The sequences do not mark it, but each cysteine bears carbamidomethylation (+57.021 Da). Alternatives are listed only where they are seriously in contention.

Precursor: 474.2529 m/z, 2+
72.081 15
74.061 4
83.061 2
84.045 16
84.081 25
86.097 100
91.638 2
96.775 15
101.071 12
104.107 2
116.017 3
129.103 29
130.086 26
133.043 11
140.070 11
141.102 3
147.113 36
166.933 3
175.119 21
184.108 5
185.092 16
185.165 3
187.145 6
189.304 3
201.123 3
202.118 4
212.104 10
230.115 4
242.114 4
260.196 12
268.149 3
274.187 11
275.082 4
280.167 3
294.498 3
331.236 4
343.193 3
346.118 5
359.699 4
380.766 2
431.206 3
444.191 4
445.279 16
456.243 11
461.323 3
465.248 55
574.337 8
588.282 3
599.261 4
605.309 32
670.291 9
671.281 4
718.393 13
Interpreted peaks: 147.113 [y1]; 260.196 [y2]; 331.236 [y3]; 445.279 [y4]; 605.309 [y5]; 718.393 [y6]; 359.699 [y6^2+]; 230.115 [b2]; 343.193 [b3]; 129.103 [y1-H2O]; 130.086 [y1-NH3]; 588.282 [y5-NH3]; 212.104 [b2-H2O]; 599.261 [b5-H2O]; 670.291 [b6-H2O]; 671.281 [b6-NH3]; 101.071 [a1]; 202.118 [a2]; 465.248 [parent-H2O^2+]; 275.082 [internal CN]; 346.118 [internal CNA]; 74.061 [imm(T)]; 84.045 [imm(Q-NH3)]; 84.081 [imm(K-NH3)]; 86.097 [imm(L/I)]; 133.043 [imm(C(cam))]
What it could be:
- QTLCNALK (99%)
Molecular formula: C39H70N12O13S
Precursor mass error: +0.7 ppm
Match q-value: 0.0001
Protein: Uncharacterized protein YdhQ (ydhQ, Q8X621)
Protein's organism: Escherichia coli
Order taken from the database: Q1-T2

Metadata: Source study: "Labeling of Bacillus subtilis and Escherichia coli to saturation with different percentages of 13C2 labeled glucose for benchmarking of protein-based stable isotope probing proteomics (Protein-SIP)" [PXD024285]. Species listed for the study: Escherichia coli and Bacillus subtilis subsp. subtilis 6051-HGW. The sample: strain: K12; material: cells; medium: M9 minimal medium with glucose; treatment: glucose-2-13C labeling; dose: 0% 13C2 glucose (natural abundance). Enzymatic digestion was performed using trypsin. The measurements used Q Exactive Plus as the mass spectrometer and HCD for fragmentation.